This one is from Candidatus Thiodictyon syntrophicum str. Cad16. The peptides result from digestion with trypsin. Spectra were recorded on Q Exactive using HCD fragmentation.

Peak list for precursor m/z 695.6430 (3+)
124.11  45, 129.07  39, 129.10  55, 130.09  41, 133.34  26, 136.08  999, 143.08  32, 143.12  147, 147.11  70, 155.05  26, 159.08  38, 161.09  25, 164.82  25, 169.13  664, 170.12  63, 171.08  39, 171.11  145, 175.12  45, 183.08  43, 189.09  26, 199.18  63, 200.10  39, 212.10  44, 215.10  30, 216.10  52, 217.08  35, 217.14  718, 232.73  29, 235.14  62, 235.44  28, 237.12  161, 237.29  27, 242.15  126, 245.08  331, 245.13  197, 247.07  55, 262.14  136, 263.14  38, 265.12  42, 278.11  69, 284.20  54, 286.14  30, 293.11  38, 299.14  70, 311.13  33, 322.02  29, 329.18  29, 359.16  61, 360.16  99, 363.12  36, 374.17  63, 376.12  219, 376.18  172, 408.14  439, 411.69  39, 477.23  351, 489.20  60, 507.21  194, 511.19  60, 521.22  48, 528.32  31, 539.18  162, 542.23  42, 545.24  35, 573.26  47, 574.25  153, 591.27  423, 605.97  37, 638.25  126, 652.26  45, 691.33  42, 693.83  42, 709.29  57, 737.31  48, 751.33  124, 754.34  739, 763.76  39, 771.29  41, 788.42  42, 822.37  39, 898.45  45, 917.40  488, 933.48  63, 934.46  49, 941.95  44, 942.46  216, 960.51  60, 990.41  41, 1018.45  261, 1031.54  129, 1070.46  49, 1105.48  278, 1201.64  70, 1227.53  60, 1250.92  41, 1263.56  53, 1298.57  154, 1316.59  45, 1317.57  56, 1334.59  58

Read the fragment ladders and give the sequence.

Neutral precursor mass: 2083.907 Da, from m/z 695.6430 at charge 3+.

Starting from water plus a proton (19.018), the y series reads from the C-terminus:
y1 147.11: +128.09 = K
y2 262.14: +115.03 = D
y3 376.18: +114.04 = N
y4 477.23: +101.05 = T
y5 591.27: +114.04 = N
y6 754.34: +163.07 = Y
y7 917.40: +163.06 = Y
y8 1018.45: +101.05 = T
y9 1105.48: +87.03 = S
y11 1263.56: +158.08 = tentatively A + S, or G + T, order unknown
y12 1334.59: +71.03 = A
Gap from the last y ion to MH+: 750.32 = an open gap

Here is the b series, read from the N-terminus and starting from a proton (1.007):
b2 245.13: +244.12 = tentatively F + P, or L/I + M, order unknown
b3 360.16: +115.03 = D
b4 489.20: +129.04 = E
b5 652.26: +163.06 = Y
b6 751.33: +99.07 = V
b7 822.37: +71.04 = A

These steps get as far as (244.12 Da)DEYVA(158.08 Da)STYYNTNDK, leaving the gaps open.

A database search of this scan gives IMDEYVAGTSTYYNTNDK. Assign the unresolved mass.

IM accounts for the 244.12 gap (calc. 244.125).
GT accounts for the 158.08 gap (calc. 158.069).
Peptide mass: 2083.904 Da (calculated).

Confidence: 99%
Labelled peaks:
  147.11 y1 +K
  262.14 y2 +D
  376.18 y3 +N
  477.23 y4 +T
  591.27 y5 +N
  754.34 y6 +Y
  917.40 y7 +Y
  1018.45 y8 +T
  1105.48 y9 +S
  1263.56 y11 +GT
  1334.59 y12 +A
  245.13 b2 +IM
  360.16 b3 +D
  489.20 b4 +E
  652.26 b5 +Y
  751.33 b6 +V
  822.37 b7 +A
  129.10 y1-H2O
  130.09 y1-NH3
  359.16 y3-NH3
  573.26 y5-H2O
  574.25 y5-NH3
  737.31 y6-NH3
  1316.59 y12-H2O
  1317.57 y12-NH3
  217.14 a2
  129.07 int AG
  143.12 int VA-CO
  159.08 int GT
  161.09 int TS-CO
  171.08 int TS-H2O
  171.11 int VA
  189.09 int TS
  216.10 int NT
  217.08 int DE-CO
  235.14 int YV-CO
  237.12 int TY-CO
  245.08 int DE
  247.07 int MD
  263.14 int YV
  265.12 int TY
  278.11 int YN
  293.11 int EY
  329.18 int VAGT
  376.12 int MDE
  408.14 int DEY
  507.21 int DEYV
  539.18 int MDEY
  542.23 int TYYN
  136.08 imm. Y